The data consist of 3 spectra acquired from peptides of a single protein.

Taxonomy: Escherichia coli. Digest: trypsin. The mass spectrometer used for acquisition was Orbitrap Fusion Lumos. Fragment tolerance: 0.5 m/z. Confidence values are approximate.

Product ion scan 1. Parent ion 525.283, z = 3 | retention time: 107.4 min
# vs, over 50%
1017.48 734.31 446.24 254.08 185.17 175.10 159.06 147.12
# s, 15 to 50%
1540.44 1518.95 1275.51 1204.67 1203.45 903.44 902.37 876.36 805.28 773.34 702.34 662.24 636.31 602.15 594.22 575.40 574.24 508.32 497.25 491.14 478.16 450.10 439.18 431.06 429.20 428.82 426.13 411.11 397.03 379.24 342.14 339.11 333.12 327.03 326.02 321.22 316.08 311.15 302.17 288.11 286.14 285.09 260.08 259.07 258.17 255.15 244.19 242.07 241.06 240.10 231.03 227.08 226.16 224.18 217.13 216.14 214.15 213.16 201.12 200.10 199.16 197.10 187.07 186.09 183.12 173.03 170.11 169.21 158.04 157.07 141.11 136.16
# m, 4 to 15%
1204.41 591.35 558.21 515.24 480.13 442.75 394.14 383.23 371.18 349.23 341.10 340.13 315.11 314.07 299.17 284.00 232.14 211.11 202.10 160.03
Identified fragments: 175.10: y1 +R; 232.14: y2 +G; 333.12: y3 +T; 446.24: y4 +L; 574.24: y5 +K; 702.34: y6 +Q; 773.34: y7 +A; 902.37: y8 +E; 1017.48: y9 +D; 371.18: b4; 157.07: y1-H2O; 158.04: y1-NH3; 315.11: y3-H2O; 316.08: y3-NH3; 254.08: b3-H2O; 244.19: a3; 575.40: y5 iso1
Proposed peptides:
1. ASLVWDEAQKLTGR | almost certain

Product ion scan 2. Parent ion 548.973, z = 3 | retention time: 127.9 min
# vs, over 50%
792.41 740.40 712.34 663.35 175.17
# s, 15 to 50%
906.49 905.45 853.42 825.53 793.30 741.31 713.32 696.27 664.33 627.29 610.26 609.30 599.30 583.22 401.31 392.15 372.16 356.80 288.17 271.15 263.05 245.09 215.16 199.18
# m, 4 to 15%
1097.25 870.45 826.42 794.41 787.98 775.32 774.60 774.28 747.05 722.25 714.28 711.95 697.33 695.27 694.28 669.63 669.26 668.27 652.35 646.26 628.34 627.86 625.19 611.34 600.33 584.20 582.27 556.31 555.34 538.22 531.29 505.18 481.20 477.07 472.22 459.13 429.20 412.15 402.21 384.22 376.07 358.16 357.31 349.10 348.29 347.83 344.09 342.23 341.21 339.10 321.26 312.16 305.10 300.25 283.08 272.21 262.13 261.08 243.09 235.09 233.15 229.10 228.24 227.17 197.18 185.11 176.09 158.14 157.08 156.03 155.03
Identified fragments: 175.17: y1 +R; 288.17: y2 +L; 401.31: y3 +I; 663.35: y5 +DF; 792.41: y6 +E; 905.45: y7 +L; 372.16: b4; 429.20: b5 +G; 215.16: b5²⁺; 627.29: b7 +PT; 740.40: b8 +L; 853.42: b9 +L; 271.15: y2-NH3; 384.22: y3-NH3; 531.29: y4-NH3; 412.15: b5-NH3; 609.30: y10²⁺ or b7-H2O; 402.21: y3 iso1; 664.33: y5 iso1; 741.31: b8 iso1; 793.30: y6 iso1; 906.49: y7 iso1
Proposed peptides:
1. AGSRGPTLLEDFILR | almost certain

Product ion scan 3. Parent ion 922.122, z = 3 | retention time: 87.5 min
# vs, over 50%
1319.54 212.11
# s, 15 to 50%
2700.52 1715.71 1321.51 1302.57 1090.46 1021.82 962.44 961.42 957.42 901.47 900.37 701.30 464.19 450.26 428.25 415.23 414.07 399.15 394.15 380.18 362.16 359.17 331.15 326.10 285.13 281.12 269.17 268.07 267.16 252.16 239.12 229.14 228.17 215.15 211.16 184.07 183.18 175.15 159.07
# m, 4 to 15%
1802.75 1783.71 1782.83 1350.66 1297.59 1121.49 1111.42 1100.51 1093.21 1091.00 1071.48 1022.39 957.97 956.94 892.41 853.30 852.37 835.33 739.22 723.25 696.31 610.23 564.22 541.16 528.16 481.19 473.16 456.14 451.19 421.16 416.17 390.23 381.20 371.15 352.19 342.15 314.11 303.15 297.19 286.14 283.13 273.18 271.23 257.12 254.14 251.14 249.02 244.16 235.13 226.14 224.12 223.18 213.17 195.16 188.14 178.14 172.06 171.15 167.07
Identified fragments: 175.15: y1 +R; 303.15: y2 +Q; 450.26: y3 +F; 564.22: y4 +N; 701.30: y5 +H; 961.42: y7 +PY; 481.19: y7²⁺; 1121.49: y8 +C[Carbamidomethyl]; 1319.54: y10 +PT; 900.37: y14²⁺; 957.42: y15²⁺ +I; 1021.82: y16²⁺ +E; 1090.46: y17²⁺ +H; 1297.59: y21²⁺; 171.15: b2 +LG; 228.17: b3 +G; 723.25: b7; 362.16: b7²⁺; 852.37: b8 +E; 285.13: y2-H2O; 1302.57: y10-NH3; 1782.83: y14-NH3; 421.16: b5-H2O; 835.33: b8-NH3; 297.19: a4; 962.44: y7 iso1; 1783.71: y14-NH3 iso1
Proposed peptides:
1. LGGPNFHEIPINRPTC[Carbamidomethyl]PYHNFQR | almost certain

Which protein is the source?
Catalase HPII (katE, P21179).

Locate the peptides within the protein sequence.
AGSRGPTLLEDFILR (97-111), ASLVWDEAQKLTGR (300-313), LGGPNFHEIPINRPTCPYHNFQR (423-445).

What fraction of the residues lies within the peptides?
They cover 52 of 753 residues (7%).